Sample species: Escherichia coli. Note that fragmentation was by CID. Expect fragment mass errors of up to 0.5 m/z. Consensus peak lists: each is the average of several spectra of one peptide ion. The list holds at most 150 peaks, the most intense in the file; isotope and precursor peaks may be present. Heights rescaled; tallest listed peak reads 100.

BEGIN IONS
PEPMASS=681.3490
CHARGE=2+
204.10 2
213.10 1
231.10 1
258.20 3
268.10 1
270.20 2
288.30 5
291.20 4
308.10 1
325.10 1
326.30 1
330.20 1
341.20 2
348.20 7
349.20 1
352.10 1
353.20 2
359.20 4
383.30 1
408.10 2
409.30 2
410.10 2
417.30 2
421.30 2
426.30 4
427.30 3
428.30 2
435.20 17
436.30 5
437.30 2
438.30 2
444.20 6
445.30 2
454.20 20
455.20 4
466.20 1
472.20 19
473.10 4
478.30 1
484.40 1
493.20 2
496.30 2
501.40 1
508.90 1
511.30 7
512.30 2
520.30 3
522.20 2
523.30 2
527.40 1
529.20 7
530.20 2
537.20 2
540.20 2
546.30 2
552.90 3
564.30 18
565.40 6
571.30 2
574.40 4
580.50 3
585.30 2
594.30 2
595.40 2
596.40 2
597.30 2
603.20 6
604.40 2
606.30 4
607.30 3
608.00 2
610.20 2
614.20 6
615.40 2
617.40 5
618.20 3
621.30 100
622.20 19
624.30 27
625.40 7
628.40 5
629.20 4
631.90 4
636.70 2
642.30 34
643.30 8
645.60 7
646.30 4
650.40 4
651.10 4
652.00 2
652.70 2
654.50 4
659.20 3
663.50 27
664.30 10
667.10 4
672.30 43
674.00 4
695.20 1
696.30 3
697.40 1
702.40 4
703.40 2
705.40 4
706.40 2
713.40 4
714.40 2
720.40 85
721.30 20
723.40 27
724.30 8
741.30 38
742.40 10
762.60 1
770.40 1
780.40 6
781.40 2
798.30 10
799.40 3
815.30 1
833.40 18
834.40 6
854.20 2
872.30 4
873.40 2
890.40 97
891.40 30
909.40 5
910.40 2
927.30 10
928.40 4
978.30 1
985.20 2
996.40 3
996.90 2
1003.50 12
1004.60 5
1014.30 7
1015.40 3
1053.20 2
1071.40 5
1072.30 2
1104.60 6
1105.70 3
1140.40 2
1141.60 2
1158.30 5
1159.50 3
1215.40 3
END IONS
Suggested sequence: AGETLGIVGESGSGK
Posterior probability: 0.75
Other contenders: AGETLGLVGESGSGK [0.25]
Leucine and isoleucine cannot be told apart here.
Marked peaks (first sequence): b3 (258.20), y3 (291.20), b4-H2O (341.20), y4 (348.20), b4 (359.20), y5 (435.20), y5 isotope (436.30), a5 (444.20), b5-H2O (454.20), b5 (472.20), b5 isotope (473.10), b6-H2O (511.30), b6-H2O isotope (512.30), b6 (529.20), b6 isotope (530.20), y6-H2O (546.30), y6 (564.30), y6 isotope (565.40), y7-H2O (603.20), y7 (621.30), y7 isotope (622.20), b7-H2O (624.30), b7-H2O isotope (625.40), b7 (642.30), b7 isotope (643.30), precursor-H2O²⁺ (672.30), y8-H2O (702.40), y8-H2O isotope (703.40), a8 (713.40), y8 (720.40), y8 isotope (721.30), b8-H2O (723.40), b8-H2O isotope (724.30), b8 (741.30), b8 isotope (742.40), b9-H2O (780.40), b9-H2O isotope (781.40), b9 (798.30), b9 isotope (799.40), y9 (833.40), y9 isotope (834.40), y10 (890.40), y10 isotope (891.40), b10-H2O (909.40), b10-H2O isotope (910.40), b10 (927.30), b10 isotope (928.40), b11-H2O (996.40), y11 (1003.50), y11 isotope (1004.60), b12 (1071.40), b12 isotope (1072.30), y12 (1104.60), y12 isotope (1105.70)